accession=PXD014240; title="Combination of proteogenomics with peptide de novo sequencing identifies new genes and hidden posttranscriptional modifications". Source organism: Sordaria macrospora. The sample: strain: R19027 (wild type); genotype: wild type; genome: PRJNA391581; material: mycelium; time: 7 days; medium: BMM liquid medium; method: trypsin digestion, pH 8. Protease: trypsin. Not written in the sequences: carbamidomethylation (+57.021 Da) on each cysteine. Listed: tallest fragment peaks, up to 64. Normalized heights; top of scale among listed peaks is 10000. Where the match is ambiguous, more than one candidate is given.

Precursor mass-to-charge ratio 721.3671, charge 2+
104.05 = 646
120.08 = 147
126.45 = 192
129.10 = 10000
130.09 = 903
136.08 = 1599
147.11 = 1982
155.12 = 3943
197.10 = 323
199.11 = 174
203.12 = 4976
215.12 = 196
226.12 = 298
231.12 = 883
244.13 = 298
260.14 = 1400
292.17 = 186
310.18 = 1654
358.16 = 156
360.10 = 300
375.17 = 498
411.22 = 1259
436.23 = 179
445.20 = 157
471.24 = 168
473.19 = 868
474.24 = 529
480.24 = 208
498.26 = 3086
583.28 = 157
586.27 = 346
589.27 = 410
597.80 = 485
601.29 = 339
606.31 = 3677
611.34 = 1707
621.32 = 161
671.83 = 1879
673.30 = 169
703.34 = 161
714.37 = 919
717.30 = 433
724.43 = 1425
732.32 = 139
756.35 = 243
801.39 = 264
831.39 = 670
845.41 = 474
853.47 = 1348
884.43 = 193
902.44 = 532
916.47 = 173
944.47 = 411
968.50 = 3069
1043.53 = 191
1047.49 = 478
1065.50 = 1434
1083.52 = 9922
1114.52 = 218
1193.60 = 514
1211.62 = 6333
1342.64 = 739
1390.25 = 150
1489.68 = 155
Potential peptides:
1. VMKDDELLSTYK, 0.99
Molecular formula: C63H104N14O22S
Monoisotopic mass: 1440.7170 Da
Backbone bonds with an ion: 11 of 11
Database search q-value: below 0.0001
Protein: Deubiquitination-protection protein dph1 (SMACR_00410, A0A8S8ZWH7)
Taxon: Sordaria macrospora
Neutral mass: 1440.720 Da
Fragment ions:
129.10  y1-18
1083.52  y9
1211.62  y10
203.12  a2
606.31  y10^2
498.26  y4
968.50  y8
147.11  y1
671.83  y11^2
611.34  y5
310.18  y2
136.08  Imm-Y
1065.50  y9-18
724.43  y6
260.14  internal MK
853.47  y7
411.22  y3
130.09  y1-17
231.12  b2
473.19  internal DDEL
831.39  b7
104.05  Imm-M
474.24  b4
1193.60  y10-18
375.17  internal MKD
597.80  y10-17^2
944.47  b8
589.27  b5
360.10  internal DDE
244.13  internal KD
480.24  y4-18
292.17  y2-18
916.47  a8
471.24  internal DELL
358.16  internal DEL